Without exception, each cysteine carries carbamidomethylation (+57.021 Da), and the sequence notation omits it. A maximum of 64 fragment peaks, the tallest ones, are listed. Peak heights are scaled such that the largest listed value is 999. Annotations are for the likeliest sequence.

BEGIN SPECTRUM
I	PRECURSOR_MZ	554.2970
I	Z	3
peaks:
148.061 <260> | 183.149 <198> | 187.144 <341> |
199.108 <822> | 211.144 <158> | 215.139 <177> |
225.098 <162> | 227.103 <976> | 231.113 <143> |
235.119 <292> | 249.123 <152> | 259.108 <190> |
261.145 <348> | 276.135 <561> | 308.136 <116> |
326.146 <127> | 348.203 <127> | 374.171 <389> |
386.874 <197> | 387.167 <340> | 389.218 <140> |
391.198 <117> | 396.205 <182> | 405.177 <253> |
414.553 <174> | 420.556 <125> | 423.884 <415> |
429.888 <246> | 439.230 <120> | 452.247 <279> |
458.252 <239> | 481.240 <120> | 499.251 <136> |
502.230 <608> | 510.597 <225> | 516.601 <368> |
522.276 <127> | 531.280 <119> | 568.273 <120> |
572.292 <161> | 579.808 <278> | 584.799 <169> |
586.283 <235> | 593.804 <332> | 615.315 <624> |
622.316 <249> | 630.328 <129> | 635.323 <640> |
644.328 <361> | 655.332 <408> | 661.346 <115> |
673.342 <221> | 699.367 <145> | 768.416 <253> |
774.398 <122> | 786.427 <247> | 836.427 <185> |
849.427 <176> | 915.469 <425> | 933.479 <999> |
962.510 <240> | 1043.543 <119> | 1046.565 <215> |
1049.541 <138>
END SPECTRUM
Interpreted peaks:
y1	148.061
y2	261.145
y4	499.251
y5	586.283
y6	699.367
y7	836.427
y8	933.479
y9	1046.565
y11^2	661.346
y13^2	774.398
y13^3	516.601
b2	211.144
b5	615.315
b8	962.510
y4-H2O	481.240
y5-H2O	568.273
y8-H2O	915.469
a2	183.149
internal-SHT-H2O	308.136
internal-SHT	326.146
internal-LPH	348.203
internal-PEF	374.171
internal-EFQ-H2O	387.167
internal-FQL	389.218
internal-EFQ	405.177
internal-LSHT	439.230
internal-PEFQ	502.230
internal-PHLSH	572.292
internal-PHLSHT	673.342
Ranking:
1. IPEFQLPHLSHTIE [99%]
Monoisotopic mass: 1659.8621 Da; Bonds covered: 11 of 13; From protein: Apolipoprotein B-100 (Apob, E9Q414); Location: 2732-2745; Taxon: Mus musculus; Precursor neutral mass: 1659.869 Da; Order not shown by the fragments: F4-Q5, H11-T12

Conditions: These are peptides measured without any protease digest. Instrument of acquisition: Q Exactive.